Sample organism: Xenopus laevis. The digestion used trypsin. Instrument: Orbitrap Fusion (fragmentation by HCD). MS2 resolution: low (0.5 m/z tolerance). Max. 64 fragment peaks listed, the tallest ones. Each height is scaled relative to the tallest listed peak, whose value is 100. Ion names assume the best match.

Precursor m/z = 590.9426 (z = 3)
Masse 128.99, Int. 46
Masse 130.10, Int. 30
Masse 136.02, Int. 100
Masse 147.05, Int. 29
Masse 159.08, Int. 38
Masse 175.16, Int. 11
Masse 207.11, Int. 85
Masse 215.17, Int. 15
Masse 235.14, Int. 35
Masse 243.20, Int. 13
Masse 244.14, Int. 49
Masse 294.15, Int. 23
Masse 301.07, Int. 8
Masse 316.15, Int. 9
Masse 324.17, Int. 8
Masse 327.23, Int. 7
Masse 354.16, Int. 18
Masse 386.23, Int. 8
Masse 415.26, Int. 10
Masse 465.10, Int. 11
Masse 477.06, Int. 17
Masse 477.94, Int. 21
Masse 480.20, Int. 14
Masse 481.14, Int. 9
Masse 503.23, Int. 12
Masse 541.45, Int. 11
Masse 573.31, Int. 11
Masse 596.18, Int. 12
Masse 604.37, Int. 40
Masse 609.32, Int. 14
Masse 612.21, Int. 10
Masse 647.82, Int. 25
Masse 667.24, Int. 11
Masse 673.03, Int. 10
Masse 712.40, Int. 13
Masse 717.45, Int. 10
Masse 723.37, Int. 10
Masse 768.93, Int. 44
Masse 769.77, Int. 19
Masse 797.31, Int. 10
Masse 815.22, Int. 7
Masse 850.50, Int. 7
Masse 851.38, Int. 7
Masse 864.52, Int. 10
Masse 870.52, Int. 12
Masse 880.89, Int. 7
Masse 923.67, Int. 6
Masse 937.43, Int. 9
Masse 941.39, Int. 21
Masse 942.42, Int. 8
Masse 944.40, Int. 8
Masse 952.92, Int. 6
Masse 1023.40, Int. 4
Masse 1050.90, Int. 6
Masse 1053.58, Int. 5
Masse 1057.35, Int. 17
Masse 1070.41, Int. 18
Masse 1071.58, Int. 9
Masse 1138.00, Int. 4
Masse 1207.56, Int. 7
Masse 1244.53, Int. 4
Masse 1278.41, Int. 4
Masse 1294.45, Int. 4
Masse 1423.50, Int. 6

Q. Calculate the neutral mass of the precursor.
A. M = (m/z − 1.00728) × 3 = 1769.806 Da.

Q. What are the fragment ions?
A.
m/z 128.99: y1-H2O
m/z 136.02: immonium Y
m/z 147.05: y1
m/z 159.08: immonium W
m/z 207.11: a2
m/z 235.14: b2
m/z 294.15: y2
m/z 477.06: b4
m/z 480.20: y3
m/z 604.37: y9^2+
m/z 609.32: y4
m/z 647.82: y10^2+
m/z 712.40: y11^2+
m/z 723.37: y5
m/z 768.93: y12^2+
m/z 850.50: y13^2+
m/z 941.39: y7
m/z 942.42: y7 isotope
m/z 1070.41: y8
m/z 1071.58: y8 isotope
m/z 1207.56: y9
m/z 1294.45: y10
m/z 1423.50: y11

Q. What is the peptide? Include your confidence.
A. {"AYLESHEAFNEWFK": "secure, 99%"}

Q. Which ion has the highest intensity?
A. That's immonium Y at m/z 136.02, in other words the immonium ion of tyrosine.

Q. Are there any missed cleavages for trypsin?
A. Zero missed sites.

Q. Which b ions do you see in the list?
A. b2 and b4.

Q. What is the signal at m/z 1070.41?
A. Assignment for m/z 1070.41: y8, i.e. the last 8 residues (EAFNEWFK), charge 1+.